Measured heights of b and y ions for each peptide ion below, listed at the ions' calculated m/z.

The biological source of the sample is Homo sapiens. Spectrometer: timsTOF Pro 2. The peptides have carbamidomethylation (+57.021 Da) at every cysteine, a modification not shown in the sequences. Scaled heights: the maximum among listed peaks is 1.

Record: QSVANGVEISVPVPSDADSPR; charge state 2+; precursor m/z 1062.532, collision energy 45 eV
Peak: 359.204 / 0.27 (y3+)
Peak: 474.231 / 0.71 (y4+)
Peak: 500.246 / 1.00 (b5+)
Peak: 545.268 / 0.68 (y5+)
Peak: 656.336 / 0.52 (b7+)
Peak: 660.295 / 0.36 (y6+)
Peak: 785.379 / 0.40 (b8+)
Peak: 844.380 / 0.75 (y8+)
Peak: 898.463 / 0.38 (b9+)
Peak: 985.495 / 0.46 (b10+)
Peak: 1040.501 / 0.31 (y10+)
Peak: 1084.563 / 0.39 (b11+)
Peak: 1139.569 / 0.62 (y11+)
Peak: 1226.601 / 0.50 (y12+)
Peak: 1280.684 / 0.29 (b13+)
Peak: 1339.685 / 0.25 (y13+)
Peak: 1579.796 / 0.32 (b16+)
Peak: 1650.833 / 0.57 (b17+)

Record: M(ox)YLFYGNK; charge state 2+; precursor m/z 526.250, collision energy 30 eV
Peak: 424.190 / 1.00 (b3+)
Peak: 481.241 / 0.79 (y4+)
Peak: 628.309 / 0.83 (y5+)
Peak: 741.393 / 0.98 (y6+)
Peak: 904.456 / 0.53 (y7+)

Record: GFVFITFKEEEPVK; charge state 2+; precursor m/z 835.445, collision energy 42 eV
Peak: 304.166 / 1.00 (b3+)
Peak: 343.234 / 0.52 (y3+)
Peak: 451.234 / 0.82 (b4+)
Peak: 564.318 / 0.99 (b5+)
Peak: 601.319 / 0.57 (y5+)
Peak: 665.366 / 0.69 (b6+)
Peak: 730.362 / 0.73 (y6+)
Peak: 812.434 / 0.42 (b7+)
Peak: 858.457 / 0.55 (y7+)
Peak: 1005.525 / 0.52 (y8+)
Peak: 1069.572 / 0.44 (b9+)
Peak: 1106.573 / 0.76 (y9+)
Peak: 1219.657 / 0.25 (y10+)
Peak: 1327.657 / 0.45 (b11+)
Peak: 1366.725 / 0.55 (y11+)
Peak: 1523.778 / 0.25 (b13+)

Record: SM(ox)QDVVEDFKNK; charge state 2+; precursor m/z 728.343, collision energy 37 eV
Peak: 235.075 / 0.76 (b2+)
Peak: 261.156 / 0.59 (y2+)
Peak: 363.133 / 0.55 (b3+)
Peak: 389.251 / 0.73 (y3+)
Peak: 478.160 / 0.73 (b4+)
Peak: 536.319 / 1.00 (y4+)
Peak: 577.229 / 0.48 (b5+)
Peak: 651.346 / 0.30 (y5+)
Peak: 676.297 / 0.42 (b6+)
Peak: 780.389 / 0.63 (y6+)
Peak: 805.340 / 0.43 (b7+)
Peak: 879.457 / 0.83 (y7+)
Peak: 978.525 / 0.39 (y8+)
Peak: 1067.435 / 0.35 (b9+)
Peak: 1093.552 / 0.76 (y9+)
Peak: 1221.611 / 0.23 (y10+)

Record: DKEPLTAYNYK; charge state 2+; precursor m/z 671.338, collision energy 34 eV
Peak: 373.172 / 0.52 (b3+)
Peak: 583.309 / 0.95 (b5+)
Peak: 587.282 / 0.39 (y4+)
Peak: 658.320 / 1.00 (y5+)
Peak: 755.393 / 0.85 (b7+)
Peak: 759.367 / 0.54 (y6+)
Peak: 872.451 / 0.71 (y7+)
Peak: 969.504 / 0.69 (y8+)
Peak: 1098.547 / 0.67 (y9+)

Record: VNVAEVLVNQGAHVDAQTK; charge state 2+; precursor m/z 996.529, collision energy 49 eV
Peak: 248.160 / 0.49 (y2+)
Peak: 313.187 / 0.59 (b3+)
Peak: 447.256 / 0.63 (y4+)
Peak: 513.267 / 0.49 (b5+)
Peak: 562.283 / 0.44 (y5+)
Peak: 612.335 / 0.39 (b6+)
Peak: 661.352 / 0.98 (y6+)
Peak: 725.419 / 1.00 (b7+)
Peak: 798.410 / 0.31 (y7+)
Peak: 824.488 / 0.53 (b8+)
Peak: 869.448 / 0.87 (y8+)
Peak: 926.469 / 0.38 (y9+)
Peak: 1054.528 / 0.69 (y10+)
Peak: 1168.571 / 0.53 (y11+)
Peak: 1267.639 / 0.68 (y12+)
Peak: 1380.723 / 0.43 (y13+)
Peak: 1430.775 / 0.43 (b14+)
Peak: 1479.791 / 0.67 (y14+)
Peak: 1616.839 / 0.66 (b16+)

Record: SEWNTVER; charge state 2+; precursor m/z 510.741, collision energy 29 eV
Peak: 403.161 / 0.17 (b3+)
Peak: 403.230 / 0.44 (y3+)
Peak: 504.278 / 0.35 (y4+)
Peak: 618.252 / 0.17 (b5+)
Peak: 618.321 / 1.00 (y5+)
Peak: 804.400 / 0.38 (y6+)

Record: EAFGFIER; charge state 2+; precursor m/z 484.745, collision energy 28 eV
Peak: 304.162 / 0.50 (y2+)
Peak: 405.177 / 0.44 (b4+)
Peak: 417.246 / 0.43 (y3+)
Peak: 564.314 / 0.51 (y4+)
Peak: 621.336 / 0.86 (y5+)
Peak: 768.404 / 1.00 (y6+)
Peak: 839.441 / 0.36 (y7+)

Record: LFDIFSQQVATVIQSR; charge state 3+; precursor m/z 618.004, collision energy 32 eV
Peak: 261.160 / 0.50 (b2+)
Peak: 390.210 / 1.00 (y3+)
Peak: 602.362 / 0.92 (y5+)
Peak: 774.447 / 0.55 (y7+)
Peak: 851.430 / 0.70 (b7+)
Peak: 873.515 / 0.68 (y8+)
Peak: 979.488 / 0.65 (b8+)